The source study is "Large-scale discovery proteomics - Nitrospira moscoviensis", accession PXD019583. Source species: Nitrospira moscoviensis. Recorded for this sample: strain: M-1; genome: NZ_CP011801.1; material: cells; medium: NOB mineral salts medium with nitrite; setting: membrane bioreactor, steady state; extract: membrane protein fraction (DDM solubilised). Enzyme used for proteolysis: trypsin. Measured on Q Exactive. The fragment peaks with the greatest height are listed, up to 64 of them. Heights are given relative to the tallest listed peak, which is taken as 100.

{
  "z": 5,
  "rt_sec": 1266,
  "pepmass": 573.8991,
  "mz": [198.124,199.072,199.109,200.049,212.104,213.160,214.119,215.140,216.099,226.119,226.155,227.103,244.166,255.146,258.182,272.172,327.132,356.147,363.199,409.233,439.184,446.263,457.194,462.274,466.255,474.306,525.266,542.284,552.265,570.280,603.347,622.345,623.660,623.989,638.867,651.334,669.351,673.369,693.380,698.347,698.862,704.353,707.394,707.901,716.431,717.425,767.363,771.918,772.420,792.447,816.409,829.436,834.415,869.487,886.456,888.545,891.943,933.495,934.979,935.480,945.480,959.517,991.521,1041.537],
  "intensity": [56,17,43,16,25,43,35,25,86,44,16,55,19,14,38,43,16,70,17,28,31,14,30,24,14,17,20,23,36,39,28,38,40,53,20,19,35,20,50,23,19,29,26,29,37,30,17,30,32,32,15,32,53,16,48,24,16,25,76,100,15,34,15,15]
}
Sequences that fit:
- SQPEETLVLPNDEHNRTLVANVHPR [99%]
PTMs: none
Precursor mass error: +2.2 ppm
Share of listed intensity explained: 50%
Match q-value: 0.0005
Order not fixed by the main ion series: S1-Q2, P3-V8, N15-L18, N21-V22, P24-R25
Fragment matches: y2 at 272.172, y3 at 409.233, y5 at 622.345, y6 at 693.380, y7 at 792.447, y11^2 at 638.867, y12^2 at 707.394, y13^2 at 771.918, y14^2 at 829.436, y15^2 at 886.456, y16^2 at 934.979, y16^3 at 623.660, y17^2 at 991.521, b2 at 216.099, y2-NH3 at 255.146, b2-NH3 at 199.072, b7-H2O at 767.363, int PND at 327.132, int PEE at 356.147, int PEET at 457.194, int PEETL at 570.280, int PEETLV at 669.351, y16^3 iso1 at 623.989, y12^2 iso1 at 707.901, y13^2 iso1 at 772.420, y16^2 iso1 at 935.480
Looks chimeric with: SVNELELSVR [z=2] - y4 at 474.306, y5 at 603.347, y6 at 716.431, y8 at 959.517